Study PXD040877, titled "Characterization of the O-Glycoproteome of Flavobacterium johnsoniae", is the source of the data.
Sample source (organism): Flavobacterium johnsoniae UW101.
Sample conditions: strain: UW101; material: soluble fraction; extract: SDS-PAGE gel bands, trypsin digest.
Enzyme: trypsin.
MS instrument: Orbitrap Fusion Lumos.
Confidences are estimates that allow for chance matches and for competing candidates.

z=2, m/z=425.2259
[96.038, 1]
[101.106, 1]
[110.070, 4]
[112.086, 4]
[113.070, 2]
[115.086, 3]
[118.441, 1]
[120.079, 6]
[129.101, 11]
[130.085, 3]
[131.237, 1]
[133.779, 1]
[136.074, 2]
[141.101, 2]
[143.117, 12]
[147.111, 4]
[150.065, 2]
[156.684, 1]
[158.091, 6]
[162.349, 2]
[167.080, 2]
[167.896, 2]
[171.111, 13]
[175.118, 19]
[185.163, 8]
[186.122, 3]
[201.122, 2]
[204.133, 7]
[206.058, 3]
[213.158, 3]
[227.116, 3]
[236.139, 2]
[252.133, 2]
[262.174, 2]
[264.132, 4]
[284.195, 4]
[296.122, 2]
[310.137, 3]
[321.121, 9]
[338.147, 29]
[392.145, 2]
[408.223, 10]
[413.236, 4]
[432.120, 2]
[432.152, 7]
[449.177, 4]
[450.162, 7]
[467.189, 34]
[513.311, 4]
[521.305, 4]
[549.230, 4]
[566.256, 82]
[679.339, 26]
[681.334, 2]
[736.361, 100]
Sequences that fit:
- LGIVEM(diox)R	highly likely
Chemical formula: C35H64N10O12S | Precursor error: -6.3 ppm | Share of listed intensity explained: 76% | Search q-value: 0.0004
Peaks accounted for: 736.361 = y6+ | 566.256 = y4+ | 467.189 = y3+ | 338.147 = y2+ | 679.339 = y5+ | 175.118 = y1+ | 171.111 = b2+ | 143.117 = a2+ | 321.121 = y2-NH3+ | 185.163 = int. IV-CO | 450.162 = y3-NH3+ | 158.091 = y1-NH3+ | 284.195 = b3+ | 449.177 = y3-H2O+ | 549.230 = y4-NH3+ | 112.086 = imm R-NH3 | 213.158 = int. IV | 392.145 = int. VEM(diox)